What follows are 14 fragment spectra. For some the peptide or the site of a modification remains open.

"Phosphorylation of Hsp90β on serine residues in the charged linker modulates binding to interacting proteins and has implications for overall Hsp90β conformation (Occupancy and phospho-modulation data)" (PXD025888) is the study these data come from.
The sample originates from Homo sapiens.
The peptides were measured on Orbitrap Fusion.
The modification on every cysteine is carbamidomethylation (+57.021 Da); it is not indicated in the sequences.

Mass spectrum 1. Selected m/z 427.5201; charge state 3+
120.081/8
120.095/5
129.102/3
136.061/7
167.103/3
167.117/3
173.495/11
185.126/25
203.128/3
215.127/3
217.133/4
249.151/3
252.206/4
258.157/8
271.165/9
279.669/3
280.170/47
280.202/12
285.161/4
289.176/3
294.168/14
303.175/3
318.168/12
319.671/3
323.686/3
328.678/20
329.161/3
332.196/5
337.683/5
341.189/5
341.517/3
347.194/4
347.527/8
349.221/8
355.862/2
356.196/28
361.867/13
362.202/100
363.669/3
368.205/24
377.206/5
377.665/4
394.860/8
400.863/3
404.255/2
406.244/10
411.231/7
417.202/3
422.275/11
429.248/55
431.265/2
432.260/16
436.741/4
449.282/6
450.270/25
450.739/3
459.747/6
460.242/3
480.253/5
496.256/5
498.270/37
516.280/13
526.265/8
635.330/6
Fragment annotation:
185.126 y1 +R[Label:13C(6)15N(4)]
332.196 y2 +F
429.248 y3 +P
215.127 y3^2
280.202 b2 +R[Label:13C(6)15N(4)]L
167.117 y1-H2O
411.231 y3-H2O
498.270 y4-H3PO4
635.330 y5-H3PO4
318.168 y5-H3PO4^2
349.221 b3-H3PO4
450.270 b4-H3PO4
294.168 b5-H3PO4^2
377.665 b6-H3PO4^2
252.206 a2
394.860 precursor-H3PO4^3
120.081 imm(F)
Sequences that fit:
1. R[Label:13C(6)15N(4)]LS[Phospho]THS[Phospho]PFR[Label:13C(6)15N(4)] (0.85)
2. R[Label:13C(6)15N(4)]LST[Phospho]HS[Phospho]PFR[Label:13C(6)15N(4)] (0.15)
Localization is not certain.

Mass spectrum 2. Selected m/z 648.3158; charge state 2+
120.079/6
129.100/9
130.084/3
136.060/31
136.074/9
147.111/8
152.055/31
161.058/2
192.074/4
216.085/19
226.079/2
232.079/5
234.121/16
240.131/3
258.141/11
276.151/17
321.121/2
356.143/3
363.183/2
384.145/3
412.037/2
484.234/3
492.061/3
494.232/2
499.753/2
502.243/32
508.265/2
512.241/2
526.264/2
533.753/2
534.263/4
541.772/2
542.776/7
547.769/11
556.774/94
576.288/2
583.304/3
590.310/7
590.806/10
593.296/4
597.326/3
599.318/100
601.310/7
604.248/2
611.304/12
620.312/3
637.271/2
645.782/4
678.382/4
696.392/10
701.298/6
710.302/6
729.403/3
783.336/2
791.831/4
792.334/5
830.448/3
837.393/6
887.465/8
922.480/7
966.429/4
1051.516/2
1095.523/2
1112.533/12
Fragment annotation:
147.111 y1 +K
276.151 y2 +E
502.243 y4 +PE
601.310 y5 +V
729.403 y6 +K
830.448 y7 +T
887.465 y8 +G
508.265 y9^2 +Q
129.100 y1-H2O
130.084 y1-NH3
258.141 y2-H2O
484.234 y4-H2O
583.304 y5-H2O
499.753 y9-NH3^2
542.776 y10-H3PO4^2
597.326 b6-H3PO4
696.392 b7-H3PO4
922.480 b9-H3PO4
1051.516 b10-H3PO4
526.264 b10-H3PO4^2
599.318 precursor-H3PO4^2
356.143 internal PEE
Sequences that fit:
1. IS[Phospho]QGTKVPEEK (0.99)

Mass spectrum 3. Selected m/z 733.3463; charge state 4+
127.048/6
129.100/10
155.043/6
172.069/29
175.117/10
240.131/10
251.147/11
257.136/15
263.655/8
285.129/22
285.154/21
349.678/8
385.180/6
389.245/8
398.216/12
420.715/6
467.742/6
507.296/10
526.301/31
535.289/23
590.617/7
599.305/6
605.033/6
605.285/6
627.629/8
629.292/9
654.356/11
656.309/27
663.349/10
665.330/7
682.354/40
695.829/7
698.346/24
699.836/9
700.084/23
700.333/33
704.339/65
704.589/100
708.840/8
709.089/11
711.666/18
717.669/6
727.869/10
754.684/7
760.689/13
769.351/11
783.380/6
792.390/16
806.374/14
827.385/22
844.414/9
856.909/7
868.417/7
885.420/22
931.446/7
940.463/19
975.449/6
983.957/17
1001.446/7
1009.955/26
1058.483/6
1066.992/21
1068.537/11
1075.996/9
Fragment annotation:
175.117 y1 +R
389.245 y3 +TI
526.301 y4 +H
263.655 y4^2
698.346 y6 +GD
349.678 y6^2
827.385 y7 +E
940.463 y8 +L
599.305 y10^2 +EK
663.349 y11^2 +K
727.869 y12^2 +E
792.390 y13^2 +E
856.909 y14^2 +E
885.420 y15^2 +G
590.617 y15^3
172.069 b2 +GN
285.154 b3 +L
535.289 b5 +LH
682.354 b6 +F
654.356 y11-H2O^2
783.380 y13-H2O^2
983.957 y17-H3PO4^2
1075.996 y19-H3PO4^2
155.043 b2-NH3
665.330 b6-NH3
507.296 a5
708.840 precursor-H3PO4^4
251.147 internal LH
257.136 internal HF-CO
285.129 internal HF
398.216 internal LHF
709.089 precursor-H3PO4^4 iso1
Sequences that fit:
1. GNLLHFPSS[Phospho]QGEEEKEKLEGDHTIR (0.80)
2. GNLLHFPS[Phospho]SQGEEEKEKLEGDHTIR (0.15)
Localization is not certain.

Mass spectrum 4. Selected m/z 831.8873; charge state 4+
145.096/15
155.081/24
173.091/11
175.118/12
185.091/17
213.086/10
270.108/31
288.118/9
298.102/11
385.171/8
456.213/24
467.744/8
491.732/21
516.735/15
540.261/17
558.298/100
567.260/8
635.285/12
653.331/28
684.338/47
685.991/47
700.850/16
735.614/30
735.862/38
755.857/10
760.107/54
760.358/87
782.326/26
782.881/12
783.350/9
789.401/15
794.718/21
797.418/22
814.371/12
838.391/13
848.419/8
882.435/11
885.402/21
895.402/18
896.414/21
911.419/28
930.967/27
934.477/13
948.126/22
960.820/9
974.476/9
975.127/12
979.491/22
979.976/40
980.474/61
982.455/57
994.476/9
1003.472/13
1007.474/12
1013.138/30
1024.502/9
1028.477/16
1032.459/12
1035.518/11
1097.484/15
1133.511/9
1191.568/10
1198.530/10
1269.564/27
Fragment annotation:
175.118 y1 +R
558.298 y5
782.326 y7 +GS[Phospho]
895.402 y8 +L
1032.459 y9 +H
516.735 y9^2
1133.511 y10 +T
567.260 y10^2
540.261 y15^3
838.391 y16^2 +G
1028.477 y19^2 +PPW
685.991 y19^3
1013.138 y28^3
760.107 y28^4
173.091 b2 +AT
288.118 b3 +D
385.171 b4 +P
1198.530 b11
1269.564 b12 +A
635.285 b12^2
848.419 b24^3
684.338 y7-H3PO4
797.418 y8-H3PO4
934.477 y9-H3PO4
467.744 y9-H3PO4^2
1035.518 y10-H3PO4
789.401 y16-H3PO4^2
882.435 y17-H3PO4^2
930.967 y18-H3PO4^2
979.491 y19-H3PO4^2
155.081 b2-H2O
270.108 b3-H2O
145.096 a2
185.091 internal PS
213.086 internal DP
760.358 y28^4 iso1
979.976 y19-H3PO4^2 iso1
980.474 y19-H3PO4^2 iso2
Sequences that fit:
1. ATDPPESTRQDAPPWGSGVELTHLGS[Phospho]PSAQR (0.99)

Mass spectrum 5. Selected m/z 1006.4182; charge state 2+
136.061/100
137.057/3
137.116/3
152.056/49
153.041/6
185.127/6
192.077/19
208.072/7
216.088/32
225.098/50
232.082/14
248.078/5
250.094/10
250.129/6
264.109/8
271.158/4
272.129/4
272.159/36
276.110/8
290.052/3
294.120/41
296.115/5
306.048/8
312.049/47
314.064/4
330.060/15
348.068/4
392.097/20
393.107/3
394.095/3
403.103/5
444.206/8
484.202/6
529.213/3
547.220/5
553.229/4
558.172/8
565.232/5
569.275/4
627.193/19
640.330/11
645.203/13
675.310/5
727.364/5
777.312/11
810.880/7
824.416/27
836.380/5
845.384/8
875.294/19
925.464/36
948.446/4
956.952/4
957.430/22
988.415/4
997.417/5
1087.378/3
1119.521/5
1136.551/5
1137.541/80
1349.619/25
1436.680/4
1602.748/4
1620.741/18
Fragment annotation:
185.127 y1 +R[Label:13C(6)15N(4)]
272.159 y2 +S
444.206 y4 +GD
640.330 y6 +PV
727.364 y7 +S
824.416 y8 +P
925.464 y9 +T
1137.541 y11 +PD
569.275 y11^2
1349.619 y13 +PD
675.310 y13^2
1620.741 y16 +PSS
810.880 y16^2
225.098 b2 +SH
392.097 b3 +S[Phospho]
875.294 b8
1087.378 b10 +PD
1119.521 y11-H2O
845.384 y17-H3PO4^2
294.120 b3-H3PO4
558.172 b5-H2O
565.232 b6-H3PO4
645.203 b6-H2O
777.312 b8-H3PO4
957.430 precursor-H3PO4^2
997.417 precursor-H2O^2
272.129 internal PSS
484.202 internal PSSPD
393.107 b3 iso1
Sequences that fit:
1. SHS[Phospho]PSSPDPDTPSPVGDSR[Label:13C(6)15N(4)] (0.99)

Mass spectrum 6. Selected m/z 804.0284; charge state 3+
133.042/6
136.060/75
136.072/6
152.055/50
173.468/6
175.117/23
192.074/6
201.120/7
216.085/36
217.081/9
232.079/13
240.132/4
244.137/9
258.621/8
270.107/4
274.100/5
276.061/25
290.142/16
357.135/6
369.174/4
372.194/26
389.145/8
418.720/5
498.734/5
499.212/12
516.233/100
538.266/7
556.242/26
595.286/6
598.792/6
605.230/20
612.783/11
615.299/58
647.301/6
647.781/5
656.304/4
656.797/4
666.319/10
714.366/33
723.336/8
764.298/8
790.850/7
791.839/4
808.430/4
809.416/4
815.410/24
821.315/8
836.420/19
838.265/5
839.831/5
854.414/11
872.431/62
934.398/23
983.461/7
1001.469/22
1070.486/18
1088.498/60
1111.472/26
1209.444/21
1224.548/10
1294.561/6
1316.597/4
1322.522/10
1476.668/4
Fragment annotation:
175.117 y1 +R
290.142 y2 +D
516.233 y4 +PE
258.621 y4^2
615.299 y5 +V
714.366 y6 +V
815.410 y7 +T
872.431 y8 +G
1001.469 y9 +E
1088.498 y10 +S
1316.597 y12 +DI
244.137 b2 +SR
372.194 b3 +Q
764.298 b7
821.315 b8 +G
934.398 b9 +L
1209.444 b11 +CD
605.230 b11^2
1322.522 b12 +I
499.212 y4-NH3
854.414 y8-H2O
983.461 y9-H2O
1070.486 y10-H2O
538.266 b5-H3PO4
595.286 b6-H3PO4
666.319 b7-H3PO4
723.336 b8-H3PO4
836.420 b9-H3PO4
418.720 b9-H3PO4^2
498.734 b10-H3PO4^2
1111.472 b11-H3PO4
556.242 b11-H3PO4^2
1224.548 b12-H3PO4
612.783 b12-H3PO4^2
656.304 b13-H3PO4^2
839.831 b16-H2O^2
201.120 internal IS
217.081 internal SE
274.100 internal SEG
276.061 internal CD
389.145 internal LCD
133.042 imm(C(cam))
656.797 b13-H3PO4^2 iso1
Sequences that fit:
1. SRQPS[Phospho]GAGLCDISEGTVVPEDR (0.99)

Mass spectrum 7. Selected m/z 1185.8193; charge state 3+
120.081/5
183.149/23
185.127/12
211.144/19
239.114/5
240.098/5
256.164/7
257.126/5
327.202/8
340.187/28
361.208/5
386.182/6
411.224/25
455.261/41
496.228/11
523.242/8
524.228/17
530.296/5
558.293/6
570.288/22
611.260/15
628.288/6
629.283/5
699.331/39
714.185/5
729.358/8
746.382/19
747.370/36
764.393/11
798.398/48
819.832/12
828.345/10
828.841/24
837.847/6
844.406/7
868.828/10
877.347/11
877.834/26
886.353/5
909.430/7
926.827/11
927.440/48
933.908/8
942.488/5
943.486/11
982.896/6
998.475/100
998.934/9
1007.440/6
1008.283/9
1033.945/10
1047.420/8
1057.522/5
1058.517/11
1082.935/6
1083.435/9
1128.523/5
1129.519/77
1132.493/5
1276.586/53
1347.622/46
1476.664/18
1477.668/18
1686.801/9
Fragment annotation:
185.127 y1 +R[Label:13C(6)15N(4)]
256.164 y2 +A
327.202 y3 +A
455.261 y4 +Q
570.288 y5 +D
699.331 y6 +E
798.398 y7 +V
927.440 y8 +E
998.475 y9 +A
1129.519 y10 +M
1276.586 y11 +F
1347.622 y12 +A
1476.664 y13 +E
1686.801 y15 +PL
257.126 b2 +QQ
628.288 b5 +FHS
764.393 b6 +K[Label:13C(6)15N(2)]
909.430 y8-H2O
1007.440 y18-H2O^2
239.114 b2-H2O
240.098 b2-NH3
386.182 b3-H2O
523.242 b4-H2O
524.228 b4-NH3
611.260 b5-NH3
746.382 b6-H2O
747.370 b6-NH3
943.486 b8-NH3
1057.522 b9-H2O
1058.517 b9-NH3
183.149 internal PL-CO
211.144 internal PL
340.187 internal PLE
361.208 internal HSK[Label:13C(6)15N(2)]
411.224 internal PLEA
558.293 internal PLEAF
120.081 imm(F)
629.283 b5 iso1
1477.668 y13 iso1
Sequences that fit:
1. QQFHSK[Label:13C(6)15N(2)]PVDS[Phospho]DS[Phospho]DDDPLEAFMAEVEDQAAR[Label:13C(6)15N(4)] (0.99)

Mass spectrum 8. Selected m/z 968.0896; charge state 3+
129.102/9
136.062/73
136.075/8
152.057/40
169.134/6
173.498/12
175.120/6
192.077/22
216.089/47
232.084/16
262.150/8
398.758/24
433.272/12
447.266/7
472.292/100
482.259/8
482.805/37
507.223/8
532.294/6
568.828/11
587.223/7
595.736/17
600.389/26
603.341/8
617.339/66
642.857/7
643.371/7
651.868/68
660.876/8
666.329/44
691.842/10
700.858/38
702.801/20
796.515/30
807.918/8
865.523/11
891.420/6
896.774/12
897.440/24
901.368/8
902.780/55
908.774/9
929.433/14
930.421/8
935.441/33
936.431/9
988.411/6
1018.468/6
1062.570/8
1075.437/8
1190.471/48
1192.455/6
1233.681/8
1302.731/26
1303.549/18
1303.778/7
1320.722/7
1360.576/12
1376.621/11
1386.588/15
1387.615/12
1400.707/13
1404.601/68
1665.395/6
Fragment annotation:
175.120 y1 +R
262.150 y2 +S
472.292 y4 +PL
600.389 y5 +K
796.515 y7 +PV
398.758 y7^2
482.259 y8^2 +S[Phospho]
1062.570 y9 +V
901.368 b7
988.411 b8 +S
1075.437 b9 +S
1190.471 b10 +D
595.736 b10^2
1303.549 b11 +L
1404.601 b12 +T
702.801 b12^2
865.523 y8-H3PO4
433.272 y8-H3PO4^2
482.805 y9-H3PO4^2
568.828 y11-H3PO4^2
1400.707 y13-H3PO4
700.858 y13-H3PO4^2
807.918 y15-H3PO4^2
587.223 b10-NH3^2
1386.588 b12-H2O
1376.621 a12
935.441 precursor-H3PO4^3
Sequences that fit:
1. DNEEREQSSDLTPS[Phospho]GDVS[Phospho]PVKPLSR (0.98)

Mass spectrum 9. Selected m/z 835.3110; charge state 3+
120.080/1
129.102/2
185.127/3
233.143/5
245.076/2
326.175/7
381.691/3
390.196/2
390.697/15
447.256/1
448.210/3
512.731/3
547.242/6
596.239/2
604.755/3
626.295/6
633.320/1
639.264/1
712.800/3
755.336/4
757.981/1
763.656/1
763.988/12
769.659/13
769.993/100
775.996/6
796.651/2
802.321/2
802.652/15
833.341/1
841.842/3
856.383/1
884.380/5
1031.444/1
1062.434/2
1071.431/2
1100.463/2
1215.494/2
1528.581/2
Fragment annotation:
185.127 y1 +R[Label:13C(6)15N(4)]
233.143 y4^2 +GGR[Label:13C(6)15N(4)]
326.175 y6^2 +GE
390.697 y7^2 +E
448.210 y8^2 +D
512.731 y9^2 +E
626.295 b5
755.336 b6 +E
884.380 b7 +E
1031.444 b8 +F
381.691 y7-H2O^2
547.242 y10-H3PO4^2
604.755 y11-H3PO4^2
1100.463 b9-H3PO4
1215.494 b10-H3PO4
856.383 a7
802.652 precursor-H3PO4^3
120.080 imm(F)
Sequences that fit:
1. R[Label:13C(6)15N(4)]IACDEEFS[Phospho]DS[Phospho]EDEGEGGR[Label:13C(6)15N(4)]R[Label:13C(6)15N(4)] (0.99)

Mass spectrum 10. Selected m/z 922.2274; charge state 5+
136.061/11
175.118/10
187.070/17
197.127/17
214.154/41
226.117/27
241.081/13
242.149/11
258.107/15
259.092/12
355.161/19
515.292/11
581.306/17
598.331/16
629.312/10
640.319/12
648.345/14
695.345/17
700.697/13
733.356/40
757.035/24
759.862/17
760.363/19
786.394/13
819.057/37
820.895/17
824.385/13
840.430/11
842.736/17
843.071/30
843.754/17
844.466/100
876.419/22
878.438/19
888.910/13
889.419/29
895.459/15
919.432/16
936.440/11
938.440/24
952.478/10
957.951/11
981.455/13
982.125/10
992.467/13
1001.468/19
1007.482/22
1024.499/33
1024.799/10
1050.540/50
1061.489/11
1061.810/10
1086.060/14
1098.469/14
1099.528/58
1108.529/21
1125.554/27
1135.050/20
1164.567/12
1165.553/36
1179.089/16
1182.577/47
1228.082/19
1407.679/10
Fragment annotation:
175.118 y1 +R
648.345 y5
844.466 y7 +PV
820.895 y14^2
889.419 y15^2 +H
957.951 y16^2 +H
1001.468 y17^2 +S
1099.528 y19^2 +PV
733.356 y19^3
1135.050 y20^2 +A
757.035 y20^3
1228.082 y22^2 +GE
819.057 y22^3
842.736 y23^3 +A
876.419 y24^3 +T
919.432 y25^3 +E
938.440 y26^3 +G
981.455 y27^3 +E
242.149 b2 +QI
598.331 b5 +AER
895.459 b8 +PAE
1024.499 b9 +E
1125.554 b10 +T
1182.577 b11 +G
640.319 b12^2 +P
1407.679 b13 +Q
840.430 y15-H3PO4^2
952.478 y17-H3PO4^2
992.467 y17-H2O^2
1050.540 y19-H3PO4^2
1086.060 y20-H3PO4^2
1179.089 y22-H3PO4^2
581.306 b5-NH3
878.438 b8-NH3
1007.482 b9-NH3
1108.529 b10-NH3
1164.567 b11-H2O
1165.553 b11-NH3
695.345 b13-H2O^2
759.862 b14-H2O^2
760.363 b14-NH3^2
824.385 b15-H2O^2
888.910 b16-H2O^2
214.154 a2
187.070 internal EG
197.127 internal PV
226.117 internal PQ
241.081 internal EE-H2O
258.107 internal QE
259.092 internal EE
355.161 internal PQE
629.312 internal PVSHHA
843.071 y23^3 iso1
Sequences that fit:
1. QIAERPAEETGPQEEEGETAGEAPVSHHAATERTS[Phospho]PVSLWSR (0.85)
2. QIAERPAEETGPQEEEGETAGEAPVSHHAATERT[Phospho]SPVSLWSR (0.05)
3. QIAERPAEETGPQEEEGETAGEAPVSHHAAT[Phospho]ERTSPVSLWSR (0.05)
Localization is not certain.

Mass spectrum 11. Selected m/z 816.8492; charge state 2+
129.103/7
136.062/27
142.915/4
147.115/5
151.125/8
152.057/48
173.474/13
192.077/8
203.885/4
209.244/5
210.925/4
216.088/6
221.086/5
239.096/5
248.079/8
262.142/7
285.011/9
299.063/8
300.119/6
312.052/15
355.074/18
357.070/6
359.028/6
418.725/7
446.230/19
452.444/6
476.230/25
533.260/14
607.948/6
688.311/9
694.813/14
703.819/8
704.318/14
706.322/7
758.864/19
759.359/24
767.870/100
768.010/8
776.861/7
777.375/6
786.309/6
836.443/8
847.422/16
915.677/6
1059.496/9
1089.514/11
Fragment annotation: -
Sequences that fit: no peptide assigned

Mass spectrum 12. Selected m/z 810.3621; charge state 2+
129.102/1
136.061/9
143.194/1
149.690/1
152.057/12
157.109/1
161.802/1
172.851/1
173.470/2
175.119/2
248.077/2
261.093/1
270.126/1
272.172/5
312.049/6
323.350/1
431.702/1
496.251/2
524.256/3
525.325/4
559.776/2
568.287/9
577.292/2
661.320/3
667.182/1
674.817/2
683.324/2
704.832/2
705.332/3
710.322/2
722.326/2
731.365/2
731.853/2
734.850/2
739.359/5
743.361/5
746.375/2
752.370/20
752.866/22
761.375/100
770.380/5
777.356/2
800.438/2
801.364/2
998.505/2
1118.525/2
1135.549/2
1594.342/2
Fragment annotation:
175.119 y1 +R
272.172 y2 +P
525.325 y4 +PR
800.438 y7 +SST
157.109 y1-H2O
998.505 y9-H3PO4
568.287 y10-H3PO4^2
661.320 y12-H3PO4^2
704.832 y13-H3PO4^2
761.375 precursor-H3PO4^2
801.364 precursor-H2O^2
705.332 y13-H3PO4^2 iso1
Sequences that fit:
1. LSGEHS[Phospho]ESSTPRPR (0.70)
2. LSGEHSESST[Phospho]PRPR (0.10)
3. LSGEHSES[Phospho]STPRPR (0.10)
4. LSGEHSESS[Phospho]TPRPR (0.05)
Localization is not certain.

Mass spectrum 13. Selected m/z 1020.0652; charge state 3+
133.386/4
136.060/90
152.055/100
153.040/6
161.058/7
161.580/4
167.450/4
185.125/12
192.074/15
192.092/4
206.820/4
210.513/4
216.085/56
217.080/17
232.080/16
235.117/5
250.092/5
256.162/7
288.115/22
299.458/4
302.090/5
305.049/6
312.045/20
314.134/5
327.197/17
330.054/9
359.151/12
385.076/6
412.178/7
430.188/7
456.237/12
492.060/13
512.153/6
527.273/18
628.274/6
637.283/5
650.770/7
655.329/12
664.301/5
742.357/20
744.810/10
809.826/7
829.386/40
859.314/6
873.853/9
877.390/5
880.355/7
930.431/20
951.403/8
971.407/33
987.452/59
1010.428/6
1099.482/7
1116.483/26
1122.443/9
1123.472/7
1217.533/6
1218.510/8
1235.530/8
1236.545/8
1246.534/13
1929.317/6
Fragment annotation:
185.125 y1 +R[Label:13C(6)15N(4)]
256.162 y2 +A
327.197 y3 +A
456.237 y4 +E
527.273 y5 +A
655.329 y6 +Q
742.357 y7 +S
829.386 y8 +S
930.431 y9 +T
987.452 y10 +G
1116.483 y11 +E
217.080 b2 +SE
288.115 b3 +A
359.151 b4 +A
430.188 b5 +A
664.301 b7 +PH
880.355 b9 +TD
951.403 b10 +A
1122.443 b13 +GGG
1235.530 b14 +L
1099.482 y11-NH3
412.178 b5-H2O
1217.533 b14-H2O
235.117 internal PH
1236.545 b14 iso1
Sequences that fit:
1. SEAAAPHTDAGGGLS[Phospho]S[Phospho]DEEEGTSSQAEAAR[Label:13C(6)15N(4)] (0.99)

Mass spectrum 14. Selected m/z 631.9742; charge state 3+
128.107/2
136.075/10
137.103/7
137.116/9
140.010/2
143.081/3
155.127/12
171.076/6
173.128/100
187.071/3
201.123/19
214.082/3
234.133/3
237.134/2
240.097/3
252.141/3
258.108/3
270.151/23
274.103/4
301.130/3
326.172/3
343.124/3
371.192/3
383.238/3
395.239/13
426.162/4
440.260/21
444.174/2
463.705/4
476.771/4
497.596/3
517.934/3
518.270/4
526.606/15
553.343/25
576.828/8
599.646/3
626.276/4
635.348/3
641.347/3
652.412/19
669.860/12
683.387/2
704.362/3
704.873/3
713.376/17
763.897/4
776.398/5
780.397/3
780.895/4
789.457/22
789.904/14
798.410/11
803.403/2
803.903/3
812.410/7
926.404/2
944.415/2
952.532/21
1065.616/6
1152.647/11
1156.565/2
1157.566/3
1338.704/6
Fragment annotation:
155.127 y1 +K[Label:13C(6)15N(2)]
270.151 y2 +D
383.238 y3 +L
440.260 y4 +G
553.343 y5 +L
652.412 y6 +V
395.239 y7^2 +H
952.532 y8 +Y
476.771 y8^2
1065.616 y9 +L
1152.647 y10 +S
576.828 y10^2
641.347 y11^2 +E
1338.704 y12 +G
669.860 y12^2
713.376 y13^2 +S
763.897 y14^2 +T
201.123 b2 +SL
137.116 y1-H2O
252.141 y2-H2O
798.410 y15-H3PO4^2
371.192 b4-H3PO4
173.128 a2
187.071 internal GE
237.134 internal HV
274.103 internal SGE
301.130 internal YH
136.075 imm(Y)
Sequences that fit:
1. SLS[Phospho]TSGESLYHVLGLDK[Label:13C(6)15N(2)] (0.90)
2. SLST[Phospho]SGESLYHVLGLDK[Label:13C(6)15N(2)] (0.05)
Localization is not certain.